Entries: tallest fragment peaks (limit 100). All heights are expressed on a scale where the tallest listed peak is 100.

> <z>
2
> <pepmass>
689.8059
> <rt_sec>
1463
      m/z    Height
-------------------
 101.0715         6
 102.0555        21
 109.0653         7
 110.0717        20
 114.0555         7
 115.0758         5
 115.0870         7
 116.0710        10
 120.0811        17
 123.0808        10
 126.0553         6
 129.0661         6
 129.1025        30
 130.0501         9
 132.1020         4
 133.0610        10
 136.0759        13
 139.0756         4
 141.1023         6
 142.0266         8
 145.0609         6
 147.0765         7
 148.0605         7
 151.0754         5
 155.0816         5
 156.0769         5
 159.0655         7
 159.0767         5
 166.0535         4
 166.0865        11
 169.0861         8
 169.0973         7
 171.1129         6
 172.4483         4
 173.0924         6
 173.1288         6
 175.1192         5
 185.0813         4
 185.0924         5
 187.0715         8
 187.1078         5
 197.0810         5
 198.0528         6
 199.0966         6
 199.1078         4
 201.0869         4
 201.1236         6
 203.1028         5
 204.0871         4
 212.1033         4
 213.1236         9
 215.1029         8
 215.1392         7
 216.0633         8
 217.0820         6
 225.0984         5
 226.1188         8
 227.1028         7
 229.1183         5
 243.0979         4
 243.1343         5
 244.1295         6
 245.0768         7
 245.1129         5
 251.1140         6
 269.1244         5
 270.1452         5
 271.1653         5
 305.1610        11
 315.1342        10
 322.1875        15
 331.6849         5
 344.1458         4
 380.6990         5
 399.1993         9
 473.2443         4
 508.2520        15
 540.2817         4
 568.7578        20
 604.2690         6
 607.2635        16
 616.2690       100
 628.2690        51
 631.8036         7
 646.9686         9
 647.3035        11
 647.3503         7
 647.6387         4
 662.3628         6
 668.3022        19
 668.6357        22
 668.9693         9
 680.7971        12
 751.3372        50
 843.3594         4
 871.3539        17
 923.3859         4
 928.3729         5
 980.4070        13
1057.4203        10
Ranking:
* [Acetyl]-AERGGDGGEGERF, very high
Modified residues: acetylation on the N-terminus
Molecular formula: C55H83N19O23
Precursor mass error: +4.6 ppm
Matched intensity: 33%
Backbone bonds with an ion: 9 of 12
Protein match: Transcription elongation regulator 1 (Tcerg1, Q8CGF7)
Species: Mus musculus
Order taken from the database: G5-D6, G7-E9
Ion assignments: 102.0555: Imm-E, 114.0555: b1+, 120.0811: Imm-F, 166.0865: y1+, 215.1029: a2+, 243.0979: b2+, 305.1610: y2-NH3+, 322.1875: y2+, 399.1993: b3+, 508.2520: y4+, 568.7578: y11++, 607.2635: b12++, 628.2690: b6+, 680.7971: precursor-H2O++, 751.3372: y7+, 843.3594: a9+, 871.3539: b9+, 923.3859: y9+, 928.3729: b10+, 980.4070: y10+, 1057.4203: b11+

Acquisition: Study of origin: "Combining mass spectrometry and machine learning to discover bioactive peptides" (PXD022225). Organism of origin: Mus musculus. Conditions of this sample: material: brain; strain: C57BL/KS; genotype: Lepr db/+; health: lean control; time: age 15 weeks. Peptides analyzed as is, no protease digest. Fragmentation mode: HCD.